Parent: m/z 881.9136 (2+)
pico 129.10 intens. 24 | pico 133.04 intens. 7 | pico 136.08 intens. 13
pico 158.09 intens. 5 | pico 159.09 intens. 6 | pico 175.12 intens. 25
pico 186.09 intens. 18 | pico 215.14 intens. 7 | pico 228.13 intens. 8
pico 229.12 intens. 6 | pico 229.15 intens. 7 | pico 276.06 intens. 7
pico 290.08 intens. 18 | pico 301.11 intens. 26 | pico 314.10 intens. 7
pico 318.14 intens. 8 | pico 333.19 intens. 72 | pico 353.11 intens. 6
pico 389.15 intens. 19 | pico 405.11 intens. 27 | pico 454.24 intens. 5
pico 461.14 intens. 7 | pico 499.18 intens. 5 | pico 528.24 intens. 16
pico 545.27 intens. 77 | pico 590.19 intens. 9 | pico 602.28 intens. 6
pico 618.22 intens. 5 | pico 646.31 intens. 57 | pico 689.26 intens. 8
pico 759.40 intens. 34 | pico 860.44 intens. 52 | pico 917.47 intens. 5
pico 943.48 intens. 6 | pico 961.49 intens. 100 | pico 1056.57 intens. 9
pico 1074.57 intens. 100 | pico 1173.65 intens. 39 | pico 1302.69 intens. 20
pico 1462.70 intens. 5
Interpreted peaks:
ion	m/z
y1	175.12
y3	333.19
y5	545.27
y6	646.31
y7	759.40
y8	860.44
y9	961.49
y10	1074.57
y11	1173.65
y12	1302.69
y13	1462.70
b2	186.09
b3	301.11
b4	461.14
b5	590.19
b6	689.26
y5-NH3	528.24
y9-H2O	943.48
y10-H2O	1056.57
a2	158.09
int. LT	215.14
int. EV	229.12
int. DC(cam)	276.06
int. C(cam)E	290.08
int. C(cam)EV	389.15
int. DC(cam)E	405.11
imm(C(cam))	133.04
Top candidate: ANDC(cam)EVLTTLTPDTGR [0.99]
Modified residues: carbamidomethylation on C4
Theoretical neutral mass: 1761.8203 Da
Source protein: 26S proteasome non-ATPase regulatory subunit 4 (PSMD4, P55036)
Measured neutral mass: 1761.813 Da
Residues the ladder does not order: A1-N2, P12-D13, T14-G15

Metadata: Organism: Homo sapiens. Method used for fragmentation: HCD.